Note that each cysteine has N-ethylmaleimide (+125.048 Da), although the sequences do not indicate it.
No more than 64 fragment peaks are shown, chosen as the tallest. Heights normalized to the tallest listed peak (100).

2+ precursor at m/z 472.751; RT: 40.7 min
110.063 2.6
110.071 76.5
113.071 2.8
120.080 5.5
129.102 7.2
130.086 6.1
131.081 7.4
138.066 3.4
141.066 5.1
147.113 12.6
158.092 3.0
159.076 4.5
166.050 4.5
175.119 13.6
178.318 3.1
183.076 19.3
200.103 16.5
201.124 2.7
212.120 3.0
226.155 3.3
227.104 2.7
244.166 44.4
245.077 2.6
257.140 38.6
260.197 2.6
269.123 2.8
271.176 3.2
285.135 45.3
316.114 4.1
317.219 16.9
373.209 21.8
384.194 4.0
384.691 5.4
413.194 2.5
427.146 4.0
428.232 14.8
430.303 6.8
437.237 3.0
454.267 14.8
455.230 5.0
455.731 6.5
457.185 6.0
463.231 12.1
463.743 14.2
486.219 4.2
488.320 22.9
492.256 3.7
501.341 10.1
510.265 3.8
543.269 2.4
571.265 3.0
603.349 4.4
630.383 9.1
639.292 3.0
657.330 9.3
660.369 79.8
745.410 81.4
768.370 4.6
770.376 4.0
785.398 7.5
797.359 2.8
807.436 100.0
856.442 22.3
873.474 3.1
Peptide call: HFGDSILR
Confidence in the match: near certain
PTMs: none
Bonds covered: 5 of 7
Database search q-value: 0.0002
Neutral mass: 943.487 Da
Order not fixed by the main ion series: S5-L7
What each peak is: 175.119 y1 | 488.320 y4 | 603.349 y5 | 660.369 y6 | 807.436 y7 | 285.135 b2 | 457.185 b4 | 158.092 y1-NH3 | 271.176 y2-NH3 | 639.292 b6-H2O | 257.140 a2 | 463.743 precursor-H2O(2+) | 201.124 int. SI | 110.071 immonium H | 120.080 immonium F

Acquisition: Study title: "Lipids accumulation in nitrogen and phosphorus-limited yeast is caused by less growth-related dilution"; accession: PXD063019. Species listed for the study: Yarrowia lipolytica and Rhodotorula toruloides. The sample: strain: IFO0880; material: cells; method: label-free data-dependent acquisition, Orbitrap Fusion Lumos. Digestion of the proteins employed trypsin. Ions fragmented via HCD.